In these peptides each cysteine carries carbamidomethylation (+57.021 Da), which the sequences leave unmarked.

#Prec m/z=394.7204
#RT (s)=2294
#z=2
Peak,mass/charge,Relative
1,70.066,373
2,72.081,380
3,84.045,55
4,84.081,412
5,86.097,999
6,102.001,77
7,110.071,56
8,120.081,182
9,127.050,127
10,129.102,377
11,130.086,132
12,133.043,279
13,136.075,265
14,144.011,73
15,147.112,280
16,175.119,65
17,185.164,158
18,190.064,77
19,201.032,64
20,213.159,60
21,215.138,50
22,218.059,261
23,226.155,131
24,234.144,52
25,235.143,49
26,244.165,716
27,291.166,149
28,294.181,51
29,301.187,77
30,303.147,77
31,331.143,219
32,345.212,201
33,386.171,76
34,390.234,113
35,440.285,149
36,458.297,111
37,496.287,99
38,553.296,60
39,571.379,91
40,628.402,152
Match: CGILTPK - 0.99
Share of listed intensity explained: 69%
Backbone bonds with an ion: 6 of 6
From protein: Plasma membrane calcium-transporting ATPase 4 (Atp2b4, Q6Q477)
Species: Mus musculus
Peak annotations: imm(L/I) 86.097 | y2 244.165 | imm(K-NH3) 84.081 | y1-H2O 129.102 | imm(P) 70.066 | y1 147.112 | a1 133.043 | b2 218.059 | b3 331.143 | y3 345.212 | y6 628.402 | y4-H2O 440.285 | y1-NH3 130.086 | y2-H2O 226.155 | y4 458.297 | y5 571.379 | a3 303.147 | a2 190.064 | int(LT) 215.138

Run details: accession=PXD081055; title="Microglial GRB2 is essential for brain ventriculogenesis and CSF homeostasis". The material is from Mus musculus. Sample details: material: whole brain; genotype: microglia-specific Grb2 knockout (Cx3cr1-Cre Grb2 fl/fl); health: hydrocephalus. The digestion used trypsin. Mass spectrometer Q Exactive Plus, fragmentation HCD.